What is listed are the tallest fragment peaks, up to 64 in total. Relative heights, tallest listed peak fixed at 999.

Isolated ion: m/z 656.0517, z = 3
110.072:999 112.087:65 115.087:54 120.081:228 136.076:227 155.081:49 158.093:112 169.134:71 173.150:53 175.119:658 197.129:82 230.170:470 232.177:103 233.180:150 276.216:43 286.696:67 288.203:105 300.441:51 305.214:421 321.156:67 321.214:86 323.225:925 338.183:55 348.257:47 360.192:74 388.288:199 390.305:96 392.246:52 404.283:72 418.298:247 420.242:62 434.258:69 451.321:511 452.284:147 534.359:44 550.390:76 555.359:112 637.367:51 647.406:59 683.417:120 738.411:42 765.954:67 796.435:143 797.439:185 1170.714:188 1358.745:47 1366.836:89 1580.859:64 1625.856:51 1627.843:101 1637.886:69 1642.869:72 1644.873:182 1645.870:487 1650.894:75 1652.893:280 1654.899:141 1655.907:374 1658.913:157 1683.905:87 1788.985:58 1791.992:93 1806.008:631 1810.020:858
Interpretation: [TMTpro]-FGQTK[TMTpro]PVYVYR
Probability: 0.99
Could also be: none in contention
Molecular formula: C81[13C]14H146N18[15N]4O22 | Theoretical neutral mass: 1965.1333 Da | Error: -0.0 ppm | Share of listed intensity explained: 21% | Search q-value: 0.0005 | From protein: Transcriptional regulator ATRX (ATRX, P46100) | Taxon: Homo sapiens
Peaks accounted for: imm(R-NH3) = 112.087; imm(F) = 120.081; imm(Y) = 136.076; y1-NH3+ = 158.093; y1+ = 175.119; whole tag = 305.214; y2-NH3+ = 321.156; y2+ = 338.183; b1+ = 452.284; b3+ = 637.367; b4+ = 738.411; y6+ = 796.435; b5+ = 1170.714; b7+ = 1366.836

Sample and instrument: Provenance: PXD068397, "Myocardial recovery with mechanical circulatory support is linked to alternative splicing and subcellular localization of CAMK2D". The sample originates from Homo sapiens. Proteins were subjected to digestion with trypsin. The mass spectrometer was Q Exactive HF-X. The peak lists were processed by MaxQuant, which moves fragments of known charge to their 1+ m/z.